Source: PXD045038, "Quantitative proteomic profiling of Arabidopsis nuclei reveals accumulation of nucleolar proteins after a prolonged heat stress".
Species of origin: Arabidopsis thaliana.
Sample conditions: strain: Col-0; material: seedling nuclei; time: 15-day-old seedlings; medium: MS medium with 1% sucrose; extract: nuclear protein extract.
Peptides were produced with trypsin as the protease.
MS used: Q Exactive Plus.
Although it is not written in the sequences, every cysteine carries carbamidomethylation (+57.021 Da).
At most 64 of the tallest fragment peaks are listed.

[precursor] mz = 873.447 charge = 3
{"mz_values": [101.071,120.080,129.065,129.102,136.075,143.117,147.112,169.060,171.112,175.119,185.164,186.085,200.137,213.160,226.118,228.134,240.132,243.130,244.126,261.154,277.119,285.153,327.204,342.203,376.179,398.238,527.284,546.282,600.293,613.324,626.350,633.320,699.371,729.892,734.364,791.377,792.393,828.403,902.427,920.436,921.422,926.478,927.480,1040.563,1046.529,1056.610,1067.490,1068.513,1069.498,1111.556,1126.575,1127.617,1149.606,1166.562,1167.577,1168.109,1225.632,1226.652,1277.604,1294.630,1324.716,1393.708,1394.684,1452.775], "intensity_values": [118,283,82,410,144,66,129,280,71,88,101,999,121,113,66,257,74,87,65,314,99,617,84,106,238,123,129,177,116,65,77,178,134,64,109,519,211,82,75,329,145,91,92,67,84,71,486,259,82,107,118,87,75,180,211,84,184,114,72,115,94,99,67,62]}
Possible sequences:
1. GQVLEVDGEKAVVQVFEGTSGIDNK: 0.99
Theoretical neutral mass: 2617.3235 Da; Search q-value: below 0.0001; Neutral mass: 2617.319 Da
Interpreted peaks: Q immonium 101.071, F immonium 120.080, y1-H2O 129.102, AV-CO internal 143.117, y1 147.112, b2-NH3 169.060, AV internal 171.112, VL-CO internal 185.164, b2 186.085, KA internal 200.137, VL internal 213.160, QV internal 228.134, LE internal 243.130, y2-NH3 244.126, y2 261.154, FE internal 277.119, b3 285.153, VLE internal 342.203, y3 376.179, b4 398.238, b5 527.284, y5 546.282, b12 2+ 613.324, b6 626.350, y6 633.320, y7 734.364, y8 791.377, y9-H2O 902.427, y9 920.436, y20 2+ 1046.529, y10 1067.490, b11 1126.575, y11 1166.562, y22 2+ 1167.577, b12 1225.632, y12-NH3 1277.604, y12 1294.630, b13 1324.716, y13 1393.708, b14 1452.775